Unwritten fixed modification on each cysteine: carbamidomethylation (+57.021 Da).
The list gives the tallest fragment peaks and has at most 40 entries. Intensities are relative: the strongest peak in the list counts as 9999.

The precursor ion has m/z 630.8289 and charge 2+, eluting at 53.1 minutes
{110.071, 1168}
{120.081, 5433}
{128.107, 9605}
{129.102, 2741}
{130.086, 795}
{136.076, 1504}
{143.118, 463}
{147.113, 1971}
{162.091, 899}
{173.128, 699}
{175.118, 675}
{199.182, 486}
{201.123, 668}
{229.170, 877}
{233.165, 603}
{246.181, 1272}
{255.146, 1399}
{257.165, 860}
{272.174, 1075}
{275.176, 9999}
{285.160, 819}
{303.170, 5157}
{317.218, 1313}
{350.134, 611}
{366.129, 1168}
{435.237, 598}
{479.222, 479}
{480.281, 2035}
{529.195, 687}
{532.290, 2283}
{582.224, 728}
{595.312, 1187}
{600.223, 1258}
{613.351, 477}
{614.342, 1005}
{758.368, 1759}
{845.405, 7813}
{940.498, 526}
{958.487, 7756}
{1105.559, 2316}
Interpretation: (ac)-LFLSYDYAVK (confident)
Chemical formula: C62H89N11O17
Explained intensity: 81%
Protein match: Prenylcysteine oxidase 1 (PCYOX1, Q9UHG3)
Location: 421-430
Protein's organism: Homo sapiens
Measured neutral mass: 1259.643 Da
Peak annotations: 120.081 [imm(F)], 128.107 [a1+], 129.102 [y1-H2O+], 130.086 [y1-NH3+], 136.076 [imm(Y)], 147.113 [y1+], 173.128 [int LS-CO], 201.123 [int LS], 246.181 [y2+], 275.176 [a2+], 285.160 [b2-H2O+], 303.170 [b2+], 317.218 [y3+], 350.134 [int DYA], 366.129 [int SYD], 480.281 [y4+], 529.195 [int SYDY], 595.312 [y5+], 758.368 [y6+], 845.405 [y7+], 958.487 [y8+], 1105.559 [y9+]

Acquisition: The sample is from Homo sapiens. The digesting enzyme was trypsin. For these spectra the fragmentation method was HCD.